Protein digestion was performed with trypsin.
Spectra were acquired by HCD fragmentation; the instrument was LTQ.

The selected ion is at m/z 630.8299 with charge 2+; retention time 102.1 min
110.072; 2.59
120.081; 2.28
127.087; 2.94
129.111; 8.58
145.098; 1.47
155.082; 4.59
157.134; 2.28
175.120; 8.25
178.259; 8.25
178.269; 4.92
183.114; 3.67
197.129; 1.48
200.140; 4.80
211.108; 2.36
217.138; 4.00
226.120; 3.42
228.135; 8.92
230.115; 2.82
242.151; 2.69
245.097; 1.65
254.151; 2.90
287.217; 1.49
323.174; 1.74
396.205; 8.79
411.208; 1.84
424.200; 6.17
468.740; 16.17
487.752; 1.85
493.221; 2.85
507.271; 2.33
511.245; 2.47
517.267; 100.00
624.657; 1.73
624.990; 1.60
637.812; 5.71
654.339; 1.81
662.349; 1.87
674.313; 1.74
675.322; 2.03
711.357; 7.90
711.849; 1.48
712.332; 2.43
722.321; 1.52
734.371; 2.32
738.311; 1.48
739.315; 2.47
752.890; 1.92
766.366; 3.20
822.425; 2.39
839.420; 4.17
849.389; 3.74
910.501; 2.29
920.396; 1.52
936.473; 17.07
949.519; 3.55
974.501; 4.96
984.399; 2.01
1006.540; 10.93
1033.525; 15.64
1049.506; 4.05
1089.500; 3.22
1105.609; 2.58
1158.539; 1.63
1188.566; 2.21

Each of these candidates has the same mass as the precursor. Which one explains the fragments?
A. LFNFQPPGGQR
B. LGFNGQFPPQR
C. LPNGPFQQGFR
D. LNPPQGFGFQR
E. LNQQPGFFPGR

Option D.

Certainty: 99%
Interpreted peaks: 120.08 = imm F; 175.12 = y1; 200.14 = a2; 211.11 = b2-17; 226.12 = int PQ; 228.14 = b2; 323.17 = int PPQ; 468.74 = y8^2; 507.27 = y4; 517.27 = y9^2; 654.34 = y5; 711.36 = y6; 839.42 = y7; 936.47 = y8; 1033.53 = y9